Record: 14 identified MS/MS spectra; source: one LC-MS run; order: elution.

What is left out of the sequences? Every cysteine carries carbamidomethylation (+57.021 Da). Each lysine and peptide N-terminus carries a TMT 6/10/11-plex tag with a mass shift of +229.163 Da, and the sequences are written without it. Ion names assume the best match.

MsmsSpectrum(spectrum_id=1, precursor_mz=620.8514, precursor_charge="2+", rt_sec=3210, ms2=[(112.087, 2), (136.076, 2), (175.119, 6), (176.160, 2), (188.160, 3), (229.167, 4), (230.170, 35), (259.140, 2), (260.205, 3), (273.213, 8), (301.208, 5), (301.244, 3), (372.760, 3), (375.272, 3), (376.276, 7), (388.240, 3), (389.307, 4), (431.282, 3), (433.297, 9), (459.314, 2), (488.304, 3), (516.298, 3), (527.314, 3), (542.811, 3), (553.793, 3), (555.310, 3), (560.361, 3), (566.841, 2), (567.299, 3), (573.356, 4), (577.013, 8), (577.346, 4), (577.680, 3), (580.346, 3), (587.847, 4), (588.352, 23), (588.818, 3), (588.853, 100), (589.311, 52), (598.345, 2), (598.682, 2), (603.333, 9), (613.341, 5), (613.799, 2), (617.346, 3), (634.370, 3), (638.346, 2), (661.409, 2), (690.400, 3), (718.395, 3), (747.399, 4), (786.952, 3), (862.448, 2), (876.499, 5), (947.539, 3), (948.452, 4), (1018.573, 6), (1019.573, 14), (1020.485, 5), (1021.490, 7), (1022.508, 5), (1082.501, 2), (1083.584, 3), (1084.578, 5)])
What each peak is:
376.276 → y1+
301.208 → b1+
388.240 → b2+
516.298 → b3+
617.346 → b4+
718.395 → b5+
459.314 → y2-CH4SO+
560.361 → y3-CH4SO+
661.409 → y4-CH4SO+
876.499 → y6-CH4SO+
273.213 → a1+
488.304 → a3+
690.400 → a5+
588.853 → prec-CH4SO++
230.170 → intact tag
Top candidate: ASQTTM[Oxidation]K, 90%
Matched intensity: 42%
Cleavages seen: 6 of 6
Measured neutral mass: 1239.688 Da

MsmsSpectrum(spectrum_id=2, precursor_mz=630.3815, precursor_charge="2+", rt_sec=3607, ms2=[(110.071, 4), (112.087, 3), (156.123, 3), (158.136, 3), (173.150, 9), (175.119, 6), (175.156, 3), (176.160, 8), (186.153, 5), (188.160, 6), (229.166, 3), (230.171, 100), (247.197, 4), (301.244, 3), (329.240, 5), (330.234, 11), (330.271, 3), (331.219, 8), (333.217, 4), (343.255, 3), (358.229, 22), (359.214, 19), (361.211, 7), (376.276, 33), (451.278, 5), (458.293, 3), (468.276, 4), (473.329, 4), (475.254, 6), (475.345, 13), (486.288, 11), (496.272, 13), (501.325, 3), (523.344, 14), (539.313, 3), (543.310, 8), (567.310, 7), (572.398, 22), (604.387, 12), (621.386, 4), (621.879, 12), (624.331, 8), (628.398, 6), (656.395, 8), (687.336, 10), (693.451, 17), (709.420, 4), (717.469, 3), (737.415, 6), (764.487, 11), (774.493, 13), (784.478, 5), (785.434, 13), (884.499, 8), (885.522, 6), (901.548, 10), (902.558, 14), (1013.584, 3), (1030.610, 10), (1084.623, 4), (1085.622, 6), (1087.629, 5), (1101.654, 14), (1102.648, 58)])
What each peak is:
376.276 → y1+
523.344 → y2+
693.451 → y4+
764.487 → y5+
901.548 → y6+
451.278 → y6++
359.214 → b1+
496.272 → b2+
567.310 → b3+
624.331 → b4+
737.415 → b5+
331.219 → a1+
468.276 → a2+
539.313 → a3+
709.420 → a5+
110.071 → imm H
230.171 → intact tag
Top candidate: EHAGIFK, 99%
Matched intensity: 40%
Cleavages seen: 6 of 6
Measured neutral mass: 1258.748 Da
Likely co-fragmented peptide: QQGIEVK, 2+, precursor 630.39. Ions: y2+ 475.345, b2+ 486.288, b3+ 543.310, y3+ 604.387, b4+ 656.395, y4+ 717.469, y5+ 774.493, b5+ 785.434, b6+ 884.499, y6+ 902.558

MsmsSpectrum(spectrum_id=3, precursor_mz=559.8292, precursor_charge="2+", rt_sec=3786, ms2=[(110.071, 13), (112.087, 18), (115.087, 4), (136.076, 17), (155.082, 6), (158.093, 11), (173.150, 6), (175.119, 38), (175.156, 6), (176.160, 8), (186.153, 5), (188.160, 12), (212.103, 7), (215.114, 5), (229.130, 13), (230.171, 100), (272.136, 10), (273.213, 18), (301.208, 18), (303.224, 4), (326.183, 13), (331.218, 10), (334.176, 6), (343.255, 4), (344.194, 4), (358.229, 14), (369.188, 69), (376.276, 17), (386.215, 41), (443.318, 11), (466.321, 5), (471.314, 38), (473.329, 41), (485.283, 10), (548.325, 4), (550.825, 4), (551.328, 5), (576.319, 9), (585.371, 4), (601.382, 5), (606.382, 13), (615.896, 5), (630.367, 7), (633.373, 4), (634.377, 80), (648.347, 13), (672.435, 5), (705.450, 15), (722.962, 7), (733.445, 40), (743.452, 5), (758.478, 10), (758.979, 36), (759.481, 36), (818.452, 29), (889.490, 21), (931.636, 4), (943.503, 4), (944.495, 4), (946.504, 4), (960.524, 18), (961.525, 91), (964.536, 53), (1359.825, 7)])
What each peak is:
175.119 → y1+
386.215 → y4+
485.283 → y5+
648.347 → y6+
818.452 → y8+
301.208 → b1+
358.229 → b2+
471.314 → b3+
634.377 → b4+
733.445 → b5+
158.093 → y1-NH3+
215.114 → y2-NH3+
272.136 → y3-NH3+
369.188 → y4-NH3+
273.213 → a1+
443.318 → a3+
606.382 → a4+
705.450 → a5+
550.825 → prec-H2O++
155.082 → internal-PG
212.103 → internal-PGG
334.176 → internal-GLY
112.087 → imm R-NH3
136.076 → imm Y
230.171 → intact tag
551.328 → prec-H2O++ iso1
Top candidate: AGLYVPGGR, 99%
Matched intensity: 56%
Cleavages seen: 6 of 8
Measured neutral mass: 1117.644 Da

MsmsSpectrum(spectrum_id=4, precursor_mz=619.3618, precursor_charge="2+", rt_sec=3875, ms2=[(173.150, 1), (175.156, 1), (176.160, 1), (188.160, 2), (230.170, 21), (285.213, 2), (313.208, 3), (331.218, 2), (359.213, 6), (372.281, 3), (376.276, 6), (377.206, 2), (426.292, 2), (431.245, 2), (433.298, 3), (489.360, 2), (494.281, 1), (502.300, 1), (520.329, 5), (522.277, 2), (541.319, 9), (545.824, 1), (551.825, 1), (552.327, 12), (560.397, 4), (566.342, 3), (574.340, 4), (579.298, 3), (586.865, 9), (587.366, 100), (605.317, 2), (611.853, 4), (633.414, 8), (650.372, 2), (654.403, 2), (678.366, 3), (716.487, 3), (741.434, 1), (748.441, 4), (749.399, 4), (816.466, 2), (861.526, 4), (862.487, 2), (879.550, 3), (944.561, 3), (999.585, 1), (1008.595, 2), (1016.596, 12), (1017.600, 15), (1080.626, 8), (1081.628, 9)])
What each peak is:
376.276 → y1+
433.298 → y2+
520.329 → y3+
633.414 → y4+
748.441 → y5+
861.526 → y6+
377.206 → b1+
605.317 → b3+
426.292 → b2-CH4SO+
541.319 → b3-CH4SO+
654.403 → b4-CH4SO+
741.434 → b5-CH4SO+
587.366 → prec-CH4SO++
230.170 → intact tag
Top candidate: M[Oxidation]LDLSGK, 90%
Matched intensity: 55%
Cleavages seen: 6 of 6
Measured neutral mass: 1236.709 Da
Likely co-fragmented peptide: EYGVAIK, 2+, precursor 619.38. Ions: y2+ 489.360, b2+ 522.277, y3+ 560.397, b3+ 579.298, b4+ 678.366, y5+ 716.487, b5+ 749.399, b6+ 862.487, y6+ 879.550

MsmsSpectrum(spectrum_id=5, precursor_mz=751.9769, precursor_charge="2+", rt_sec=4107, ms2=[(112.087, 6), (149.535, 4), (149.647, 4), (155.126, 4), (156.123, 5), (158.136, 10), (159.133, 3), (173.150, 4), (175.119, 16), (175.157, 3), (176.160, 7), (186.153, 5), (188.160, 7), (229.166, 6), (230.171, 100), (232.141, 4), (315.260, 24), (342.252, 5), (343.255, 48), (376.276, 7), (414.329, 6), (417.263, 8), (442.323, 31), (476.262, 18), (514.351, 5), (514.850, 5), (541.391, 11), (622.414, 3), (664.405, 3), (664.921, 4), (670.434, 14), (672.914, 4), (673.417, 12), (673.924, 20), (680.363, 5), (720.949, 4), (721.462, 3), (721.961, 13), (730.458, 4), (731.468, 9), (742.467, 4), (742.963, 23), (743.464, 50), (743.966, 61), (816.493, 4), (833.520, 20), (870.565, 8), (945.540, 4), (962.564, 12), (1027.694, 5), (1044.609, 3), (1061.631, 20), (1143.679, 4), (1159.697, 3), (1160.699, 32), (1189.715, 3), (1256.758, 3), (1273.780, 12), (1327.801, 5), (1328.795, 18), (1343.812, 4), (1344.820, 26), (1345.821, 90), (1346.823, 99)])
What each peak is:
175.119 → y1+
232.141 → y2+
476.262 → y4+
833.520 → y5+
417.263 → y5++
962.564 → y6+
1061.631 → y7+
1160.699 → y8+
343.255 → b1+
442.323 → b2+
541.391 → b3+
670.434 → b4+
1027.694 → b5+
514.351 → b5++
664.921 → b8++
816.493 → y5-NH3+
945.540 → y6-NH3+
1044.609 → y7-NH3+
1143.679 → y8-NH3+
315.260 → a1+
414.329 → a2+
743.464 → prec-NH3++
112.087 → imm R-NH3
230.171 → intact tag
514.850 → b5++ iso1
743.966 → prec-NH3++ iso1
Top candidate: LVVEKPFGR, 99%
Matched intensity: 53%
Cleavages seen: 7 of 8
Measured neutral mass: 1501.939 Da

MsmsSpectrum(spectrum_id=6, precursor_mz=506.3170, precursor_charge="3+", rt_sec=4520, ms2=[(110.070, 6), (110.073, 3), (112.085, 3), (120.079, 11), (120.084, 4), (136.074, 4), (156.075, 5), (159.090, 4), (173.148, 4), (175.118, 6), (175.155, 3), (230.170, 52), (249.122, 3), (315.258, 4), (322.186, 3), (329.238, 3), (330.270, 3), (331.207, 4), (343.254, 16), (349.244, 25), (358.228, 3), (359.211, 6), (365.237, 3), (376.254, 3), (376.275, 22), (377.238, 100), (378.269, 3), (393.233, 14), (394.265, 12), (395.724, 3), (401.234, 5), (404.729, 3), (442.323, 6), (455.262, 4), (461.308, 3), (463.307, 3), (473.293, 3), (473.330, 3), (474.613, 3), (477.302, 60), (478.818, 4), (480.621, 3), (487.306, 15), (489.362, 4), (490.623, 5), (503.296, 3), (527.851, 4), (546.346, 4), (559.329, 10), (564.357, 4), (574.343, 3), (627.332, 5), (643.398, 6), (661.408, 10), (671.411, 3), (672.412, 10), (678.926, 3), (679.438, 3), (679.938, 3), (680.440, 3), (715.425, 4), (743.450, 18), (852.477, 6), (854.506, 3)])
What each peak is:
376.275 → y1+
564.357 → y3+
661.408 → y4+
331.207 → y4++
343.254 → b1+
559.329 → b3+
672.412 → b4+
743.450 → b5+
546.346 → y3-H2O+
643.398 → y4-H2O+
315.258 → a1+
230.170 → intact tag
Top candidate: LTDLAIPSTK, 99%
Matched intensity: 28%
Cleavages seen: 7 of 9
Measured neutral mass: 1515.929 Da

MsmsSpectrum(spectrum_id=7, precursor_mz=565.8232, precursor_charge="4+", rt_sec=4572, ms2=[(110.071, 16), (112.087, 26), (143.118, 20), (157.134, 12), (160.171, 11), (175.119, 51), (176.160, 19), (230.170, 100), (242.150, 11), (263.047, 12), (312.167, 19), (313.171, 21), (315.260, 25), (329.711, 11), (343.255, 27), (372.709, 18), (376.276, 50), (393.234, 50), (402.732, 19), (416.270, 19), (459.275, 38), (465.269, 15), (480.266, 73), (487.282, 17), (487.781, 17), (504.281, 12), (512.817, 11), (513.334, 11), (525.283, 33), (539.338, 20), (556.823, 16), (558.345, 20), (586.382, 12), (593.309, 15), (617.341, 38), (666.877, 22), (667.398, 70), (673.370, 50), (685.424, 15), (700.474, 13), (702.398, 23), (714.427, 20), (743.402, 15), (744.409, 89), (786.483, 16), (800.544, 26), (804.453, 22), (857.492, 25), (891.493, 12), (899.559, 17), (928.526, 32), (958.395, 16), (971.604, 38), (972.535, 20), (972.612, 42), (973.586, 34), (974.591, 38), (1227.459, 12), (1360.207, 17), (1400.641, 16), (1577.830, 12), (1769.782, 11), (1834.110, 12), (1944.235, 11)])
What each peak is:
376.276 → y1+
539.338 → y2+
667.398 → y4+
804.453 → y5+
402.732 → y5++
891.493 → y6+
525.283 → y8++
617.341 → y10++
666.877 → y11++
702.398 → y12++
459.275 → b2+
558.345 → b3+
673.370 → b4+
744.409 → b5+
857.492 → b6+
928.526 → b7+
242.150 → internal-AVA
110.071 → imm H
230.170 → intact tag
Top candidate: TQVDALAVAIGTSHGAYK, 99%
Matched intensity: 42%
Cleavages seen: 13 of 17
Measured neutral mass: 2259.264 Da

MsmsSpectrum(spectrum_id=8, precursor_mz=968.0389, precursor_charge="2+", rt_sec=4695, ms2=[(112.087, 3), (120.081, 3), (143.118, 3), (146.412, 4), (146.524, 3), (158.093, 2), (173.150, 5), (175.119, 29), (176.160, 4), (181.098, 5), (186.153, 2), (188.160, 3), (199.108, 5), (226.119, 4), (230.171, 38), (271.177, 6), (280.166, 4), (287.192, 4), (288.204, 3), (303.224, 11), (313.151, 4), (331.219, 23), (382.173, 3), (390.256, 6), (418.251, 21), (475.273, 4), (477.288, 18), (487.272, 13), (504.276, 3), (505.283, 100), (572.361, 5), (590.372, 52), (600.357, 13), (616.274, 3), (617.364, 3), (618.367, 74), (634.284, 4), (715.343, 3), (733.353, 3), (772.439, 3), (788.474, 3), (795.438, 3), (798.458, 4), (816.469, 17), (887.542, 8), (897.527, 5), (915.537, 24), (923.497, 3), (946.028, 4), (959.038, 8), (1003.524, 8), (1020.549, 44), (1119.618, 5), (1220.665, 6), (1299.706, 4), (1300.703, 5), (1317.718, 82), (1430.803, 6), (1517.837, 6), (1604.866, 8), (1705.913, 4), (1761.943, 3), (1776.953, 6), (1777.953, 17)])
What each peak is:
175.119 → y1+
288.204 → y2+
795.438 → y7+
923.497 → y9+
1020.549 → y10+
1119.618 → y11+
1220.665 → y12+
1317.718 → y13+
1430.803 → y14+
1517.837 → y15+
1604.866 → y16+
331.219 → b1+
418.251 → b2+
505.283 → b3+
618.367 → b4+
816.469 → b6+
915.537 → b7+
158.093 → y1-NH3+
271.177 → y2-NH3+
1003.524 → y10-NH3+
1299.706 → y13-H2O+
1300.703 → y13-NH3+
487.272 → b3-H2O+
600.357 → b4-H2O+
798.458 → b6-H2O+
897.527 → b7-H2O+
303.224 → a1+
390.256 → a2+
477.288 → a3+
590.372 → a4+
788.474 → a6+
887.542 → a7+
959.038 → prec-H2O++
181.098 → internal-PT-H2O
199.108 → internal-PT
226.119 → internal-PGA
313.151 → internal-PGAS
112.087 → imm R-NH3
120.081 → imm F
230.171 → intact tag
Top candidate: TSSIPTVPGASSFSVLR, 99%
Matched intensity: 87%
Cleavages seen: 11 of 16
Measured neutral mass: 1934.063 Da

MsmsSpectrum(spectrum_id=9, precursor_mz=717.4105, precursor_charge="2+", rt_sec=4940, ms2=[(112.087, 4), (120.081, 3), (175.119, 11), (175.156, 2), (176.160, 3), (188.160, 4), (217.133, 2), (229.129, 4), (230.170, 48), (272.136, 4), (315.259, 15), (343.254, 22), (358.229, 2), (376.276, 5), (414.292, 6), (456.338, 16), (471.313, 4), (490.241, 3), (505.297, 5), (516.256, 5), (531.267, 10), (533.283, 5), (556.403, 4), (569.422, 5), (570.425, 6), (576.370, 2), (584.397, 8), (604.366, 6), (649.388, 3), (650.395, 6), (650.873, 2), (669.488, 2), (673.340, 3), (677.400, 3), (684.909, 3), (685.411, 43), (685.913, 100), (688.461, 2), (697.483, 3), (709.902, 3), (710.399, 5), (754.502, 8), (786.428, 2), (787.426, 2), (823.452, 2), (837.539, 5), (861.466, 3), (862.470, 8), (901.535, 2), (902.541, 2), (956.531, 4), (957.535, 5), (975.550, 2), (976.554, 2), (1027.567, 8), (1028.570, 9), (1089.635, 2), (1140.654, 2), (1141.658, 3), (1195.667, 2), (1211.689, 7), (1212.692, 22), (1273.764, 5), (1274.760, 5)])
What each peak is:
175.119 → y1+
533.283 → y4+
343.254 → b1+
414.292 → b2+
471.313 → b3+
584.397 → b4+
697.483 → b5+
754.502 → b6+
901.535 → b7+
272.136 → y2-NH3+
516.256 → y4-NH3+
673.340 → y6-CH4SO+
786.428 → y7-CH4SO+
956.531 → y9-CH4SO+
1027.567 → y10-CH4SO+
837.539 → b7-CH4SO+
315.259 → a1+
556.403 → a4+
669.488 → a5+
685.411 → prec-CH4SO++
112.087 → imm R-NH3
120.081 → imm F
230.170 → intact tag
1028.570 → y10-CH4SO+ iso1
Top candidate: LAGLLGM[Oxidation]PFNR, 99%
Matched intensity: 45%
Cleavages seen: 8 of 10
Measured neutral mass: 1432.806 Da

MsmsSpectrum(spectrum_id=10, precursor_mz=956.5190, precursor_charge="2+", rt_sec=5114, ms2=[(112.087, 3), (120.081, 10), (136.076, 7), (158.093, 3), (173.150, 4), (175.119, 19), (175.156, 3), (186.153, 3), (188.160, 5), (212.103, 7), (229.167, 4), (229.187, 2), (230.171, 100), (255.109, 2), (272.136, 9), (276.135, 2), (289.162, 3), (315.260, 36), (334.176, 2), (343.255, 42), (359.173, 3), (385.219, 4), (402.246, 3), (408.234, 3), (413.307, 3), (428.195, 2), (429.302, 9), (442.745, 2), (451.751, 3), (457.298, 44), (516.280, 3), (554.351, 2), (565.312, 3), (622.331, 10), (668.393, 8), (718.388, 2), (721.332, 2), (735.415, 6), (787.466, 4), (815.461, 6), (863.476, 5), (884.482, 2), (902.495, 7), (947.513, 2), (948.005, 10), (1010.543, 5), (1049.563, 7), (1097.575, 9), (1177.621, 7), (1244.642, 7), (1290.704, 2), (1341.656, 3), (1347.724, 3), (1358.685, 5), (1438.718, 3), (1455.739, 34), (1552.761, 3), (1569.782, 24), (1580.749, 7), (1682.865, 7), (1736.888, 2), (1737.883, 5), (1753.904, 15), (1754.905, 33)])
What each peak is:
175.119 → y1+
289.162 → y2+
402.246 → y3+
565.312 → y4+
622.331 → y5+
735.415 → y6+
863.476 → y7+
1010.543 → y8+
1097.575 → y9+
1244.642 → y10+
1358.685 → y11+
1455.739 → y12+
1569.782 → y13+
343.255 → b1+
457.298 → b2+
554.351 → b3+
668.393 → b4+
815.461 → b5+
902.495 → b6+
1049.563 → b7+
1177.621 → b8+
1290.704 → b9+
1347.724 → b10+
158.093 → y1-NH3+
272.136 → y2-NH3+
385.219 → y3-NH3+
718.388 → y6-NH3+
1341.656 → y11-NH3+
1438.718 → y12-NH3+
1552.761 → y13-NH3+
884.482 → b6-H2O+
315.260 → a1+
429.302 → a2+
787.466 → a5+
947.513 → prec-H2O++
948.005 → prec-NH3++
212.103 → internal-NP
276.135 → internal-FQ
334.176 → internal-LGY
359.173 → internal-PNF
721.332 → internal-PNFSFQ
112.087 → imm R-NH3
120.081 → imm F
136.076 → imm Y
230.171 → intact tag
Top candidate: INPNFSFQLGYLNR, 99%
Matched intensity: 82%
Cleavages seen: 13 of 13
Measured neutral mass: 1911.023 Da

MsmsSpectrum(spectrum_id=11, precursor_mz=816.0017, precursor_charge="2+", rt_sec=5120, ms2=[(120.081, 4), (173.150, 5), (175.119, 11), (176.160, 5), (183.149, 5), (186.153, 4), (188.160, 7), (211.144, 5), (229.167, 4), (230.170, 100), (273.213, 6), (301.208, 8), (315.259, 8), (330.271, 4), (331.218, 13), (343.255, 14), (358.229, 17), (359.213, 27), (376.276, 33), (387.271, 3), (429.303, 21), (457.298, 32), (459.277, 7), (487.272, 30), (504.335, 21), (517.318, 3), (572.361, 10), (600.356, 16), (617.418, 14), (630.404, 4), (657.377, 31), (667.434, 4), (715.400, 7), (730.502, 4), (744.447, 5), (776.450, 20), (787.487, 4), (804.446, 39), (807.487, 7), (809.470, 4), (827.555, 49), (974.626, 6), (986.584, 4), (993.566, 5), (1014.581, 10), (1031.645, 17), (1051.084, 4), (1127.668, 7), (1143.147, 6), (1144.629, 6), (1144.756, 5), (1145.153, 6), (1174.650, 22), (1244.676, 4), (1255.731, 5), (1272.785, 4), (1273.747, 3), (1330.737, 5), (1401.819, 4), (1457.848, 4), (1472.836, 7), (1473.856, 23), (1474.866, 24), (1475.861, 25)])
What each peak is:
376.276 → y1+
504.335 → y2+
617.418 → y3+
730.502 → y4+
827.555 → y5+
974.626 → y6+
1031.645 → y7+
1272.785 → y9+
359.213 → b1+
487.272 → b2+
600.356 → b3+
657.377 → b4+
804.446 → b5+
1014.581 → b7+
1127.668 → b8+
1255.731 → b9+
331.218 → a1+
459.277 → a2+
572.361 → a3+
776.450 → a5+
986.584 → a7+
807.487 → prec-NH3++
183.149 → internal-PL-CO
211.144 → internal-PL
120.081 → imm F
230.170 → intact tag
Top candidate: EQLGFPLLQK, 99%
Matched intensity: 59%
Cleavages seen: 9 of 9
Measured neutral mass: 1629.989 Da

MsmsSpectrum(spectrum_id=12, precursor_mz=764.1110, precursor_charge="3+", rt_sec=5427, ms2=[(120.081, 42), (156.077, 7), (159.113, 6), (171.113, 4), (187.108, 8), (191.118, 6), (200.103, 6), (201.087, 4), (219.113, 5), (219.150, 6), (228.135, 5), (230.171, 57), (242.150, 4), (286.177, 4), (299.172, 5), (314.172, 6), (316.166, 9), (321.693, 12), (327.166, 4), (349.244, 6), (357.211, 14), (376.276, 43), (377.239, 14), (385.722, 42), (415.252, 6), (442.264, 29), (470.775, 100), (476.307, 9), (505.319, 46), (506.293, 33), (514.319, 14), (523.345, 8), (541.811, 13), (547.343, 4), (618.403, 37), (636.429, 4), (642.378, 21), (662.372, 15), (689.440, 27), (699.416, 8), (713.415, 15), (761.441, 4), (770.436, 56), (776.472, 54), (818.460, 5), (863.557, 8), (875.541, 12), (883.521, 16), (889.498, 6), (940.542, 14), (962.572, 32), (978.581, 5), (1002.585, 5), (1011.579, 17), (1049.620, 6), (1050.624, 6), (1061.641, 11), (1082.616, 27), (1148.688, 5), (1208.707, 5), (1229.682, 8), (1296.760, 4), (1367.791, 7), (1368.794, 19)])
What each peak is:
376.276 → y1+
505.319 → y2+
618.403 → y3+
689.440 → y4+
776.472 → y5+
875.541 → y6+
962.572 → y7+
1061.641 → y8+
1208.707 → y9+
415.252 → b2+
514.319 → b3+
642.378 → b4+
713.415 → b5+
770.436 → b6+
883.521 → b7+
940.542 → b8+
1011.579 → b9+
1082.616 → b10+
1229.682 → b11+
159.113 → internal-VS-CO
171.113 → internal-AV
187.108 → internal-VS
191.118 → internal-AF-CO
200.103 → internal-QA
219.113 → internal-AF
228.135 → internal-VQ
242.150 → internal-AGL
286.177 → internal-VSV
299.172 → internal-AVQ
314.172 → internal-AIE
120.081 → imm F
230.171 → intact tag
Top candidate: NAVQAGLGAAFVSVSAIEK, 99%
Matched intensity: 60%
Cleavages seen: 17 of 18
Measured neutral mass: 2289.311 Da
Likely co-fragmented peptide: FVADVGAIFK, 2+, precursor 762.96. Ions: b2+ 476.307, y2+ 523.345, b3+ 547.343, y3+ 636.429, b4+ 662.372, b5+ 761.441, b6+ 818.460, y6+ 863.557, b7+ 889.498, y7+ 978.581, b8+ 1002.585, y8+ 1049.620, y9+ 1148.688

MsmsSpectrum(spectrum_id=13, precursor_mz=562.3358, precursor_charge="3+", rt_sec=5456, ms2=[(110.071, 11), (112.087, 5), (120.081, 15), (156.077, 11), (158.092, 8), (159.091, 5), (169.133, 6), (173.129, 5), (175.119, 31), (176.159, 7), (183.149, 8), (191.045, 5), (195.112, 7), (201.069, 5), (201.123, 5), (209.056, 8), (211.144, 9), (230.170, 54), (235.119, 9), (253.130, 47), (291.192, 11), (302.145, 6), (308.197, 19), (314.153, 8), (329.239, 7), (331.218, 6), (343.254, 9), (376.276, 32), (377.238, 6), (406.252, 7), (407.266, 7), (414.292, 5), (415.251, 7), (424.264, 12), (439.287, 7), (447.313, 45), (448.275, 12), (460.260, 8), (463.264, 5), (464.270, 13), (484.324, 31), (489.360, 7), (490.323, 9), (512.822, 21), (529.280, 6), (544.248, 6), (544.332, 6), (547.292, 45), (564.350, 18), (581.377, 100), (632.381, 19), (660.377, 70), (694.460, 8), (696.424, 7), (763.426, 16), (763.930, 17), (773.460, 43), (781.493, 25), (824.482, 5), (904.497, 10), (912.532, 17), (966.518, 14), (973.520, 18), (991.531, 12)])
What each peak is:
175.119 → y1+
484.324 → y4+
581.377 → y5+
291.192 → y5++
694.460 → y6+
781.493 → y7+
912.532 → y8+
331.218 → b1+
460.260 → b2+
547.292 → b3+
660.377 → b4+
773.460 → b5+
904.497 → b6+
991.531 → b7+
158.092 → y1-NH3+
564.350 → y5-NH3+
529.280 → b3-H2O+
973.520 → b7-H2O+
632.381 → a4+
173.129 → internal-SI-CO
183.149 → internal-LP-CO
195.112 → internal-PP
201.123 → internal-SI
211.144 → internal-LP
308.197 → internal-LPP
407.266 → internal-PPLV
112.087 → imm R-NH3
230.170 → intact tag
Top candidate: TESILMSLPPLVR, 99%
Matched intensity: 59%
Cleavages seen: 10 of 12
Measured neutral mass: 1683.986 Da

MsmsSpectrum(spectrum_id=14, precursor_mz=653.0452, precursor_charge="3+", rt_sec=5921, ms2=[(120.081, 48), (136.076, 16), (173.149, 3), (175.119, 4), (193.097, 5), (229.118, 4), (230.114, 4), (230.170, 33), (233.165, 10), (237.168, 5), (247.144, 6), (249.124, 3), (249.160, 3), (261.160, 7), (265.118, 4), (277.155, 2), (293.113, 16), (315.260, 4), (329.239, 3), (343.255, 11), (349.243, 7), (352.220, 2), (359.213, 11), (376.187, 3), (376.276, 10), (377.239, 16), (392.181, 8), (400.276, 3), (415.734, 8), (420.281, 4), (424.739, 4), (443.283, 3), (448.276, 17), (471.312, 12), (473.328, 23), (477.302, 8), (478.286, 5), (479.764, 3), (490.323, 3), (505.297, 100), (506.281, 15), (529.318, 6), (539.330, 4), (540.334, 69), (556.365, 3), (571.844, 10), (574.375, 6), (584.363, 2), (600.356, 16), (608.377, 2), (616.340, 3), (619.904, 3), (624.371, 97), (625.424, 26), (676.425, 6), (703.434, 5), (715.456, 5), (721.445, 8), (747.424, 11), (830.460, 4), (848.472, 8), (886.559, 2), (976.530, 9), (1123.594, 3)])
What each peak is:
376.276 → y1+
473.328 → y2+
237.168 → y2++
574.375 → y3+
721.445 → y4+
329.239 → b1+
400.276 → b2+
529.318 → b3+
600.356 → b4+
747.424 → b5+
848.472 → b6+
976.530 → b7+
1123.594 → b8+
556.365 → y3-H2O+
703.434 → y4-H2O+
352.220 → y4-H2O++
830.460 → b6-H2O+
120.081 → imm F
230.170 → intact tag
Top candidate: VAEAFTQFLFTPK, 99%
Matched intensity: 27%
Cleavages seen: 12 of 12
Measured neutral mass: 1956.114 Da

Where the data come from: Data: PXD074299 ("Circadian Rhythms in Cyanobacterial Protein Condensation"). Species of origin: Synechococcus elongatus PCC 7942 = FACHB-805. The proteins had been digested by trypsin. How were the spectra acquired? On Orbitrap Fusion Lumos, using HCD.